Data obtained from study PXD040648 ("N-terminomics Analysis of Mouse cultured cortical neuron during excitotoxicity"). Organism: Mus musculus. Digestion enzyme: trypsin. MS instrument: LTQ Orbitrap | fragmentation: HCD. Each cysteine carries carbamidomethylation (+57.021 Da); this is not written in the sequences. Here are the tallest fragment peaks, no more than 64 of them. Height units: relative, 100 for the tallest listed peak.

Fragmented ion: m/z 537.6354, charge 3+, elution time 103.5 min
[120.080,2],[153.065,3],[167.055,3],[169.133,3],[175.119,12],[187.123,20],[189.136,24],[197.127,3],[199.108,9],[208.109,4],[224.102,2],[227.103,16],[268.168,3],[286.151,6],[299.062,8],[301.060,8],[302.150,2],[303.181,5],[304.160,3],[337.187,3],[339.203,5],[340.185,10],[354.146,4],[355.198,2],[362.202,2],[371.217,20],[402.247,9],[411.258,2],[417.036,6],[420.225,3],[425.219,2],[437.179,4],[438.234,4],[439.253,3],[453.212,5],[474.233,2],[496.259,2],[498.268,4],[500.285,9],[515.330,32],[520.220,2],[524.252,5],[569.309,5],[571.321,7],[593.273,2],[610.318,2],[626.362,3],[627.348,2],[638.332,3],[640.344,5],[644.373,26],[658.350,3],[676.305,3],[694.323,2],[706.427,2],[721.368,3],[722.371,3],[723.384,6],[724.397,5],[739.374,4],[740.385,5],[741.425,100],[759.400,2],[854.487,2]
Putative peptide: [Dimethyl]-WSPVASTLPELVQR (probable, 90%)
Modifications: dimethylation on the N-terminus | Error: +1.0 ppm | Bond coverage: 9 of 13 | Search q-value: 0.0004 | Protein's organism: Mus musculus | Order not shown by the fragments: W1-S2, P3-V4, S6-L8
Peaks accounted for:
[120.080,2] <none>,[153.065,3] <none>,[167.055,3] <none>,[169.133,3] <int(PV-CO)>,[175.119,12] <y_1+>,[187.123,20] <a_1+>,[189.136,24] <none>,[197.127,3] <int(PV)>,[199.108,9] <int(PE-CO)>,[208.109,4] <none>,[224.102,2] <none>,[227.103,16] <int(PE)>,[268.168,3] <int(PVA)>,[286.151,6] <y_2-NH3+>,[299.062,8] <none>,[301.060,8] <none>,[302.150,2] <b_2+>,[303.181,5] <y_2+>,[304.160,3] <none>,[337.187,3] <none>,[339.203,5] <none>,[340.185,10] <int(LPE)>,[354.146,4] <none>,[355.198,2] <int(SPVA)>,[362.202,2] <none>,[371.217,20] <y_6++>,[402.247,9] <y_3+>,[411.258,2] <none>,[417.036,6] <none>,[420.225,3] <none>,[425.219,2] <none>,[437.179,4] <none>,[438.234,4] <none>,[439.253,3] <int(PELV)>,[453.212,5] <none>,[474.233,2] <none>,[496.259,2] <none>,[498.268,4] <b_4+>,[500.285,9] <none>,[515.330,32] <y_4+>,[520.220,2] <none>,[524.252,5] <none>,[569.309,5] <b_5+>,[571.321,7] <none>,[593.273,2] <none>,[610.318,2] <none>,[626.362,3] <y_5-H2O+>,[627.348,2] <y_5-NH3+>,[638.332,3] <b_6-H2O+>,[640.344,5] <none>,[644.373,26] <y_5+>,[658.350,3] <none>,[676.305,3] <none>,[694.323,2] <none>,[706.427,2] <none>,[721.368,3] <none>,[722.371,3] <none>,[723.384,6] <none>,[724.397,5] <y_6-NH3+>,[739.374,4] <b_7-H2O+>,[740.385,5] <none>,[741.425,100] <y_6+>,[759.400,2] <none>,[854.487,2] <none>